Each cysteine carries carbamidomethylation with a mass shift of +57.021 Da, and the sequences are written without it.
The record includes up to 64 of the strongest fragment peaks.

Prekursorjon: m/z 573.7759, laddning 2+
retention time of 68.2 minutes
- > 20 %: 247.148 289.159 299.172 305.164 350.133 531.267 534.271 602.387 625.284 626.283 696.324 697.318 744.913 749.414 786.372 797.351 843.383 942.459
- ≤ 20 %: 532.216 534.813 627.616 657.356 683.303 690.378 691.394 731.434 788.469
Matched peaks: internal SFD (350.133), y5 (625.284), y6 (696.324), y7 (843.383), y8 (942.459)
Peptide call: GFVFASFDEK
Chance of being right: 90%
PTMs: none
Monoisotopic mass: 1145.5393 Da
Error: -1.8 ppm
Explained intensity: 38%
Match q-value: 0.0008
Measured neutral mass: 1145.537 Da

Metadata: Organism: Flavobacterium johnsoniae. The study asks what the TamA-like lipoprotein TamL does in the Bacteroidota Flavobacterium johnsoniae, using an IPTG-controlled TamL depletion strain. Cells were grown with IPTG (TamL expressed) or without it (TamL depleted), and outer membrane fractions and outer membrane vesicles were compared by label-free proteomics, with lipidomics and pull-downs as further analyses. Conditions of this sample: medium: CYE medium. Protein cleavage by trypsin. Instrument for these spectra: timsTOF Pro.